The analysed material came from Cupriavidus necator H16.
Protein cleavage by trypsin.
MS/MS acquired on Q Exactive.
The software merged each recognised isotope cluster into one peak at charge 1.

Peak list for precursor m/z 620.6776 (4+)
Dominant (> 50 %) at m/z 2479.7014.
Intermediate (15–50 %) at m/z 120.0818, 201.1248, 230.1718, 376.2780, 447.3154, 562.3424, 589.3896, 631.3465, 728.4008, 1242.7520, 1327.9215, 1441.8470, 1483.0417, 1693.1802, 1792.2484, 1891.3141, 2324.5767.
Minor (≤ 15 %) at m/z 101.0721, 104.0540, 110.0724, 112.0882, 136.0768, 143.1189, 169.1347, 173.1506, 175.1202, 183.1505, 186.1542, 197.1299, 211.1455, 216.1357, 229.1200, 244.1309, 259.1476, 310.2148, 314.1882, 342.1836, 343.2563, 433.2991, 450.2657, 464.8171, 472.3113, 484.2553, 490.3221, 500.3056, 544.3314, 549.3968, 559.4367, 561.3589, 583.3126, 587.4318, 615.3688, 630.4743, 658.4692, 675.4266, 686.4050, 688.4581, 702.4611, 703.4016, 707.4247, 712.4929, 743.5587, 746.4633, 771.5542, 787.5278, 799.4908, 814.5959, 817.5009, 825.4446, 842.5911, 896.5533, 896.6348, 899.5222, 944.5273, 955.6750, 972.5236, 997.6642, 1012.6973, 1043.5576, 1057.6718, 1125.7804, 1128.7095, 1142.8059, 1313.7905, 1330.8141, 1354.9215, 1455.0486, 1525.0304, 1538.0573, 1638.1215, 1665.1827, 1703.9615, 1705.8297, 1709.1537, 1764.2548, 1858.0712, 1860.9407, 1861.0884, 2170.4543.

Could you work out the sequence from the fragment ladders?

Precursor at m/z 620.6776 and 4+, hence neutral mass 2478.681 Da.

From a start of water plus a proton (19.018), the y ions read from the C-terminal end:
y1 376.2780: +357.2602 = K(+229.16)
y2 490.3221: +114.0441 = N
y3 589.3896: +99.0675 = V
y4 688.4581: +99.0685 = V
y5 787.5278: +99.0697 = V
y7 997.6642: +210.1364 = a gap that fits L/I + P (order open)
y8 1354.9215: +357.2573 = K(+229.16)
y10 1525.0304: +170.1089 = a gap that fits A + V, or G + L/I (order open)
y11 1638.1215: +113.0911 = L/I
y12 1709.1537: +71.0322 = A
Step from the last y ion to MH+: 770.53 = a gap, left open

b series, read from the N-terminus, starting from a proton (1.007):
b1 587.4318: +586.4245 = K(+229.16) with the terminal +229.16
b2 658.4692: +71.0374 = A
b3 771.5542: +113.0850 = L/I
b4 842.5911: +71.0369 = A
b5 955.6750: +113.0839 = L/I
b6 1012.6973: +57.0223 = G
b7 1125.7804: +113.0831 = L/I
b8 1483.0417: +357.2613 = K(+229.16)
b10 1693.1802: +210.1385 = a gap that fits L/I + P (order open)
b11 1792.2484: +99.0682 = V
b12 1891.3141: +99.0657 = V
Last b -> MH+ - H2O (whole peptide): 570.36 = a gap, left open

Putting the steps together: [TMT6plex]-K[TMT6plex]ALALGLK[TMT6plex]<gap 210.1385>VVVNK[TMT6plex]. This is not a full sequence. Leu and Ile weigh the same, so both are written L.

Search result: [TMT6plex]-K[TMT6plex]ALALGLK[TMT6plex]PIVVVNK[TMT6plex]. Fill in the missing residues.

Gap 210.1385 -> PI (210.137)
The whole peptide comes to 2478.680 Da, against 2478.681 measured.

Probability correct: 99%
Fragment matches: {"parent": 2479.7014, "b8": 1483.0417, "tag ion": 230.1718, "b10": 1693.1802, "b11": 1792.2484, "y1": 376.2780, "b12": 1891.3141, "y3": 589.3896, "b6": 1012.6973, "b3": 771.5542, "y2": 490.3221, "y7": 997.6642, "b4": 842.5911, "y4": 688.4581, "a10": 1665.1827, "b2": 658.4692, "y5": 787.5278, "y11": 1638.1215, "b7": 1125.7804, "b5": 955.6750, "a8": 1455.0486, "y10": 1525.0304, "a3": 743.5587, "b1": 587.4318, "y12": 1709.1537, "PIV internal": 310.2148, "a2": 630.4743, "a1": 559.4367, "a11": 1764.2548, "y8": 1354.9215, "b11++": 896.6348, "a4": 814.5959, "y2-H2O": 472.3113}